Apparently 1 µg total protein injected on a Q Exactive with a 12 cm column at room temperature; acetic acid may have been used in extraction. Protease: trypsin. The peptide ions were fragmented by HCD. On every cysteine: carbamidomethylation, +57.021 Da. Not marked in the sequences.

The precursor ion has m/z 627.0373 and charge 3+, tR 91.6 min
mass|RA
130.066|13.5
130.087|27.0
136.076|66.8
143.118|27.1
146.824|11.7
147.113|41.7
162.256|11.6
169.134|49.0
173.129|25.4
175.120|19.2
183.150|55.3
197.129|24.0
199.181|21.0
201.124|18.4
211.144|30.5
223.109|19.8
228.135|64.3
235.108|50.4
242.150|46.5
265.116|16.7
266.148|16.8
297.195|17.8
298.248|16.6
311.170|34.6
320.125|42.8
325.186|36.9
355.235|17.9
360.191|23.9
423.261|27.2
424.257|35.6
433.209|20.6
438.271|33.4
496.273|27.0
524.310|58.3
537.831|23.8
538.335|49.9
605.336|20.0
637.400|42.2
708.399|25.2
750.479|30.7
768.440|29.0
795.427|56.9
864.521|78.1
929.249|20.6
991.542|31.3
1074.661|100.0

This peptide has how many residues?
Residue count: 17.

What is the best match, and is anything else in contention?
1. AGLLSYSIPLNLITYLK (prob. 99%)

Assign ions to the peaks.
[(147.113, "y1"), (423.261, "y3"), (524.310, "y4"), (637.400, "y5"), (750.479, "y6"), (864.521, "y7"), (1074.661, "y9"), (537.831, "y9^2+"), (242.150, "b3"), (355.235, "b4"), (605.336, "b6"), (130.087, "y1-NH3"), (424.257, "b5-H2O"), (325.186, "internal PLN"), (438.271, "internal IPLN"), (136.076, "Imm-Y")]

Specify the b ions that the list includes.
b3, b4 and b6.

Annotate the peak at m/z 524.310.
The peak at m/z 524.310 is the ion y4, which here means the last 4 residues (TYLK), charge 1+.

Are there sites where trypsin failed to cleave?
It has none.

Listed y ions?
y1, y3, y4, y5, y6, y7 and y9.